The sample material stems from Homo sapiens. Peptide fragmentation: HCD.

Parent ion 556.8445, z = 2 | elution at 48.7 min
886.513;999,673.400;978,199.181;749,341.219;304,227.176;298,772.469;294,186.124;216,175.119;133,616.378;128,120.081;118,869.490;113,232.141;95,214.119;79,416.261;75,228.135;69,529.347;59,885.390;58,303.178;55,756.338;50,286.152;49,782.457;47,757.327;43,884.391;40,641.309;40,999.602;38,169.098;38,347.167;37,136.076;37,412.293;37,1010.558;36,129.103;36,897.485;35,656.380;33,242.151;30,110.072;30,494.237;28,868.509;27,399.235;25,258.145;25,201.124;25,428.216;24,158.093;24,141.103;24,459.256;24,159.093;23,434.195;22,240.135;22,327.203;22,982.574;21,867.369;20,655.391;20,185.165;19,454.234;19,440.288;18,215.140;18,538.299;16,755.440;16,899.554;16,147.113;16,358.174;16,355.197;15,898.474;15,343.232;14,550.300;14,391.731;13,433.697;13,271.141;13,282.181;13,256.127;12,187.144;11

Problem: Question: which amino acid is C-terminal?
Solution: That is arginine (R).

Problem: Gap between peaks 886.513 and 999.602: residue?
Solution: The observed gap, 113.089, agrees with the residue mass of leucine or isoleucine (L/I), 113.084.

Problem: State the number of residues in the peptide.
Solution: Length: 10 residues.

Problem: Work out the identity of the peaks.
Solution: 175.119 (y1) | 303.178 (y2) | 416.261 (y3) | 529.347 (y4) | 616.378 (y5) | 673.400 (y6) | 772.469 (y7) | 886.513 (y8) | 999.602 (y9) | 227.176 (b2) | 341.219 (b3) | 440.288 (b4) | 158.093 (y1-NH3) | 286.152 (y2-NH3) | 399.235 (y3-NH3) | 655.391 (y6-H2O) | 656.380 (y6-NH3) | 755.440 (y7-NH3) | 868.509 (y8-H2O) | 869.490 (y8-NH3) | 982.574 (y9-NH3) | 199.181 (a2) | 412.293 (a4) | 186.124 (int. NV-CO) | 201.124 (int. SL) | 214.119 (int. NV) | 228.135 (int. IN) | 240.135 (int. GSL-H2O) | 242.151 (int. LQ) | 258.145 (int. GSL) | 271.141 (int. NVG) | 327.203 (int. INV) | 358.174 (int. NVGS)

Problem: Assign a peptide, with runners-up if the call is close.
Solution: LINVGSLLQR
Confidence: confident

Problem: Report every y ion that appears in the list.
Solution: y1, y2, y3, y4, y5, y6, y7, y8 and y9.